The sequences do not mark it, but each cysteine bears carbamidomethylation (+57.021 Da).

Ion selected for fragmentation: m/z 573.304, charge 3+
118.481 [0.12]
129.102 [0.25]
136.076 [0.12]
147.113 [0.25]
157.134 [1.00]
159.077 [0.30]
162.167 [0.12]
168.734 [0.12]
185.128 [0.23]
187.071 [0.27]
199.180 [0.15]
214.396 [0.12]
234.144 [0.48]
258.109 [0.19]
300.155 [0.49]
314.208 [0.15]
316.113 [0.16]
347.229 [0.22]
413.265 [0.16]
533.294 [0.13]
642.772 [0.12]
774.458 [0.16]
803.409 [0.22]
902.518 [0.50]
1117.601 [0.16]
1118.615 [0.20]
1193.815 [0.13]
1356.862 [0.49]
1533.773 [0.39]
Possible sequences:
1. LADAETSQGALKDALSK - 99%
Modified residues: none; Elemental formula: C72H124N20O28; Matched intensity: 66%; Bonds covered: 7 of 16; Order taken from the database: L1-A2, A4-Q8, G9-K12, D13-A14
Peak assignments: y1-H2O 129.102; y1 147.113; a2 157.134; int AD-CO 159.077; b2 185.128; int AD 187.071; y2 234.144; int ADA 258.109; b3 300.155; int DAE 316.113; y3 347.229; y5 533.294; y9 902.518; y15 1533.773

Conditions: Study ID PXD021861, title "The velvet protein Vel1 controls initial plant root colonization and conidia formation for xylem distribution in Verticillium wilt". Sample source (organism): Verticillium dahliae JR2. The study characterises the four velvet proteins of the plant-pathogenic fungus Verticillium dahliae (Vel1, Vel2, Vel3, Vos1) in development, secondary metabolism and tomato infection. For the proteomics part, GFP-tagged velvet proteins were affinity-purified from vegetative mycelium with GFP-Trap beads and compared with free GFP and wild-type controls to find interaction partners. Recorded for this sample: strain: JR2; material: mycelium; medium: potato dextrose medium; time: 72 h growth; extract: GFP-Trap affinity pull-down. For digestion, trypsin was used. Source instrument: Q Exactive HF. The peak lists were processed by MaxQuant, which moves fragments of known charge to their 1+ m/z.